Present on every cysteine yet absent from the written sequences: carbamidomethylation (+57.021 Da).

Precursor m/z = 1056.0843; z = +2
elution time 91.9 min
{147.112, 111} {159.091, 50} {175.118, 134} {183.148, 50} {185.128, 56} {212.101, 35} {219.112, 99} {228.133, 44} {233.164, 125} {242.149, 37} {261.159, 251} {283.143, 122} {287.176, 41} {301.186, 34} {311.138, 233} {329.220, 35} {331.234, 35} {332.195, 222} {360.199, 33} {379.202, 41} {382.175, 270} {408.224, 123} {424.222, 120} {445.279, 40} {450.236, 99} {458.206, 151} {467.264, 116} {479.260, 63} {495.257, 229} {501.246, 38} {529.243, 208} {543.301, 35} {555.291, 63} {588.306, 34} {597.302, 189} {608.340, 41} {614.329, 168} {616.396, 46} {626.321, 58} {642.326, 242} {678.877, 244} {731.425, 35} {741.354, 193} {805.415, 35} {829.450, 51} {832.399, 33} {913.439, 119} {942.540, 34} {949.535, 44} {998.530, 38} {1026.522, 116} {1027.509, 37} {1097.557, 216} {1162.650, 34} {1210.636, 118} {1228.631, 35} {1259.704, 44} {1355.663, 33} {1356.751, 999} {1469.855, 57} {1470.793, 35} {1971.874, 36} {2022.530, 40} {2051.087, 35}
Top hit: LFYFAIPPNVFADTALAIK
Certainty: 98%
Lower-ranked matches: nothing close
Mods: none | Elemental formula: C105H155N21O25 | Monoisotopic mass: 2110.1503 Da | Error: +1.8 ppm | Bonds covered: 11 of 18 | Protein: glucose-6-phosphate dehydrogenase (NADP(+)) (PTTT1_LOCUS6540, A0A8J9SF51) | Species: Phaeodactylum tricornutum
Peak labels: 147.112 y1 | 331.234 y3 | 616.396 y6 | 731.425 y7 | 1259.704 y12 | 1356.751 y13 | 678.877 y13++ | 1469.855 y14 | 261.159 b2 | 424.222 b3 | 642.326 b5 | 949.535 b8 | 1162.650 b10 | 233.164 a2 | 614.329 a5 | 332.195 int. FAI | 382.175 int. YFA | 408.224 int. PPNV | 458.206 int. FYF | 495.257 int. YFAI | 529.243 int. FYFA | 555.291 int. PPNVF

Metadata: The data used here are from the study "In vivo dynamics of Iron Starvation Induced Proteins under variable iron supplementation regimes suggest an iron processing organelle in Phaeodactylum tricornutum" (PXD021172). This sample is of Phaeodactylum tricornutum origin. Conditions of this sample: material: cells. Enzyme: trypsin. Spectra from Q Exactive Plus.